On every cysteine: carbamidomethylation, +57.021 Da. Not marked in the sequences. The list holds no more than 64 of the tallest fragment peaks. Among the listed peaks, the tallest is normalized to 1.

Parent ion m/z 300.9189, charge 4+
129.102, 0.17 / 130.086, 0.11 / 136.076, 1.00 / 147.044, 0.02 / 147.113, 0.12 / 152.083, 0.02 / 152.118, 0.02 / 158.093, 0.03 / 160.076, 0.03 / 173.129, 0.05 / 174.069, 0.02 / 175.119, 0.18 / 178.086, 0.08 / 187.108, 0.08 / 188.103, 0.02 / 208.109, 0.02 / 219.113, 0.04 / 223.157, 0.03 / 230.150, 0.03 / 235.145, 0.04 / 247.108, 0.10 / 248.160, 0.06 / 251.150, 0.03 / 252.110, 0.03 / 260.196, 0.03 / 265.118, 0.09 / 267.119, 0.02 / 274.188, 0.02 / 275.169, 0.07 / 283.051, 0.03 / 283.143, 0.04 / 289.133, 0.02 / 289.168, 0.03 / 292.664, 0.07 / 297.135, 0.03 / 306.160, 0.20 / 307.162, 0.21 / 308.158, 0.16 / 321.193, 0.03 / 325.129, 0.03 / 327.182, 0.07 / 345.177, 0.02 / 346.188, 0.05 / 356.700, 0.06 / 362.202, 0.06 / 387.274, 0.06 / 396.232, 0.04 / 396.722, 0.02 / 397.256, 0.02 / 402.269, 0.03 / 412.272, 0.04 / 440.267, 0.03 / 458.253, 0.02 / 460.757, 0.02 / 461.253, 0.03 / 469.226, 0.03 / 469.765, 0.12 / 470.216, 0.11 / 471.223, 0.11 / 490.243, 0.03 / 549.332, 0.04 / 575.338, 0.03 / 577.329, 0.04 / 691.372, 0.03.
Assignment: unidentified
Precursor neutral mass: 1199.646 Da

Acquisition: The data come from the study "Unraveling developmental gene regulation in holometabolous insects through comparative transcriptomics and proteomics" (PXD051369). The sample is from Bombyx mori. Sample conditions: material: whole animal; time: egg, freshly laid (white); stage: egg. Proteolysis was carried out with trypsin. Fragment spectra were generated by HCD and measured on Orbitrap Exploris 480.